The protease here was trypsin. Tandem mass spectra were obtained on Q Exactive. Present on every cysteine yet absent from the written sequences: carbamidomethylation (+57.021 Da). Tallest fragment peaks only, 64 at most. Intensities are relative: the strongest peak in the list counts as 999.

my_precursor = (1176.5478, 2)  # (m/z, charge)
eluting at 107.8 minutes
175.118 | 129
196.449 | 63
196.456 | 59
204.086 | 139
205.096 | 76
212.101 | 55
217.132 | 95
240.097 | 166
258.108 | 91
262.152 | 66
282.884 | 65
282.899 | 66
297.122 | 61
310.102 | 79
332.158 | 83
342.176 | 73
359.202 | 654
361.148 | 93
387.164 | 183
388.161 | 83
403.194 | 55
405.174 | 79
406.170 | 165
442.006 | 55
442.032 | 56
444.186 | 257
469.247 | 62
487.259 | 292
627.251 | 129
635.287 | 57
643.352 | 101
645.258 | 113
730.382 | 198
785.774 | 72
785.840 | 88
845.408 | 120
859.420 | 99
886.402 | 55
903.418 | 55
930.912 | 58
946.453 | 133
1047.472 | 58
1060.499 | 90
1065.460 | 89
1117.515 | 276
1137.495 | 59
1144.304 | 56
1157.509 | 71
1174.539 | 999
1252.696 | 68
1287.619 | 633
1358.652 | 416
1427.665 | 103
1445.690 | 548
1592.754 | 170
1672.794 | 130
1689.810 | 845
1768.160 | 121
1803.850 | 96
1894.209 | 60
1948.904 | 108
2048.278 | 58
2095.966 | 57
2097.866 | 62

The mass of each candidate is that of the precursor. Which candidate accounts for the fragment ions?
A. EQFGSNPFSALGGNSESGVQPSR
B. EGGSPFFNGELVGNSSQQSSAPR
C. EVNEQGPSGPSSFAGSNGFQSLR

EQFGSNPFSALGGNSESGVQPSR, listed as A. Matched fragment ions of the b and y series: 21 for A, 1 for B and 1 for C.

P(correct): 0.99
Fragment ions: y1 at 175.118 | int. FG at 205.096 | int. NP at 212.101 | b2-H2O at 240.097 | b2 at 258.108 | y2 at 262.152 | int. PFS at 332.158 | y3-NH3 at 342.176 | y3 at 359.202 | b3-H2O at 387.164 | int. PFSA at 403.194 | b3 at 405.174 | int. FGSN at 406.170 | b4-H2O at 444.186 | y4-H2O at 469.247 | y4 at 487.259 | y6 at 643.352 | b6-H2O at 645.258 | y7 at 730.382 | y17(2+) at 845.408 | y8 at 859.420 | y9 at 946.453 | y10 at 1060.499 | b10 at 1065.460 | y11 at 1117.515 | y12-NH3 at 1157.509 | y12 at 1174.539 | y13 at 1287.619 | y14 at 1358.652 | y15-H2O at 1427.665 | y15 at 1445.690 | y16 at 1592.754 | y17-NH3 at 1672.794 | y17 at 1689.810 | y18 at 1803.850